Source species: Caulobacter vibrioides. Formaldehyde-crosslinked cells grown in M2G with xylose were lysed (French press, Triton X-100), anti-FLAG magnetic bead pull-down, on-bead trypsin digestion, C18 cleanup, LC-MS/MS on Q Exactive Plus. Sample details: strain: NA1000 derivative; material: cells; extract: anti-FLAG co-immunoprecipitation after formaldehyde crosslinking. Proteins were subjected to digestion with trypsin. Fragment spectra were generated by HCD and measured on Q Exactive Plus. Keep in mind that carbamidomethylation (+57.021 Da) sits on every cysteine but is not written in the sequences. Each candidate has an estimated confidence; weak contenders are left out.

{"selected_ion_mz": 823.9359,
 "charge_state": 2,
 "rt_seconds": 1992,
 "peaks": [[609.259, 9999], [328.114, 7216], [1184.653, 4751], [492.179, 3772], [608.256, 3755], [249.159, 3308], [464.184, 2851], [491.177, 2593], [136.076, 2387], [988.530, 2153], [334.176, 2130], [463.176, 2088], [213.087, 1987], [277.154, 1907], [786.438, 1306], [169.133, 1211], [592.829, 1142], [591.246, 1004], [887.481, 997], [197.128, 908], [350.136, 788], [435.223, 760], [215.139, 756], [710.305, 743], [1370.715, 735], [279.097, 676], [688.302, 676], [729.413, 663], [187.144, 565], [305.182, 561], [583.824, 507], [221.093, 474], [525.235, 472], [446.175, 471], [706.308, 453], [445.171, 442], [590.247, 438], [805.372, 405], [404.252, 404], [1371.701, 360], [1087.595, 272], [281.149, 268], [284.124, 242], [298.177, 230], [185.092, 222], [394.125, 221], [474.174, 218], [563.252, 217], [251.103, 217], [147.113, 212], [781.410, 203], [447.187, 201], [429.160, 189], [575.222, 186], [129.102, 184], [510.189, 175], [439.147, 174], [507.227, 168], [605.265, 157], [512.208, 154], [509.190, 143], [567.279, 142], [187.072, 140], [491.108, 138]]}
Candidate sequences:
1) LYGEPVTTGPEVVSAK, 0.99
Share of listed intensity explained: 34%; Backbone bonds with an ion: 11 of 15; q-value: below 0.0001; Taxon: Caulobacter vibrioides
Peak identities:
129.102: y1-H2O
136.076: immonium Y
147.113: y1
249.159: a2
277.154: b2
284.124: internal GEP
298.177: internal PVT
305.182: y3
334.176: b3
350.136: internal YGE
404.252: y4
447.187: internal YGEP
583.824: y12-H2O(2+)
592.829: y12(2+)
729.413: y7
786.438: y8
887.481: y9
988.530: y10
1087.595: y11
1184.653: y12
1370.715: y14